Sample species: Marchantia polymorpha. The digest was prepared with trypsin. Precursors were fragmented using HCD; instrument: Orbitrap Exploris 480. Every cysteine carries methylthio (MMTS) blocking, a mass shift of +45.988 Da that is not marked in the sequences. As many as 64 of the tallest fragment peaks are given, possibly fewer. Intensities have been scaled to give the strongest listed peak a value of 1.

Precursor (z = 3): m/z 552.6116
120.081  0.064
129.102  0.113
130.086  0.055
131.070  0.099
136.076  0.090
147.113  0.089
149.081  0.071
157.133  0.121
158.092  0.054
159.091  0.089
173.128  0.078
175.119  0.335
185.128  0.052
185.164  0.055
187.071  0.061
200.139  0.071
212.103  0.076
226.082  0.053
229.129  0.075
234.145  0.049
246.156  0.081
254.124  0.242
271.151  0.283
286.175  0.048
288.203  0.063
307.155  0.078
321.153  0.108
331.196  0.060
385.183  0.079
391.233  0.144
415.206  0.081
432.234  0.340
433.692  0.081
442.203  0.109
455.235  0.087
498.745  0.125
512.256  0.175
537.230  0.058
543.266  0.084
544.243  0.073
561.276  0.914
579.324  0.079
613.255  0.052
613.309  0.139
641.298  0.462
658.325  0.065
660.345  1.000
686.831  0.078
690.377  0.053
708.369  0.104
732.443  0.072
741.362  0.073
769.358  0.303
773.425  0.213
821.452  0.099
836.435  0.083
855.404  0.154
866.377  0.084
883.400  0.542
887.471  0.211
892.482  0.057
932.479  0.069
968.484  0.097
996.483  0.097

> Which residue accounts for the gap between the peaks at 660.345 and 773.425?
They sit 113.080 apart, and that matches leucine or isoleucine (L/I) (residue mass 113.084).

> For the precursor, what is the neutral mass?
The expression (m/z − 1.00728) × 3 evaluates to 1654.813 Da.

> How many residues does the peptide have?
It has 14 residues.

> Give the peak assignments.
175.119: y1 +R
246.156: y2 +A
432.234: y3 +W
561.276: y4 +E
660.345: y5 +V
773.425: y6 +L
887.471: y7 +N
271.151: b2 +NR
455.235: b4 +PS
512.256: b5 +G
641.298: b6 +E
321.153: b6^2
769.358: b7 +Q
385.183: b7^2
883.400: b8 +N
442.203: b8^2
996.483: b9 +L
498.745: b9^2
741.362: b13^2
158.092: y1-NH3
229.129: y2-NH3
415.206: y3-NH3
543.266: y4-H2O
254.124: b2-NH3
866.377: b8-NH3
433.692: b8-NH3^2
855.404: a8
968.484: a9
187.071: internal-GE
613.255: internal-PSGEQN
159.091: imm(W)

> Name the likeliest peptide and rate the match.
{"NRPSGEQNLVEWAR": "firm"}

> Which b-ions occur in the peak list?
b2, b4, b5, b6, b7, b8, b9 and b13.

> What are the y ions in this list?
y1, y2, y3, y4, y5, y6 and y7.

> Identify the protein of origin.
non-specific serine/threonine protein kinase (AXG93_1962s1450, A0A176WDH3), residues 308 to 321.

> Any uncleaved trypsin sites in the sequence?
No site was missed.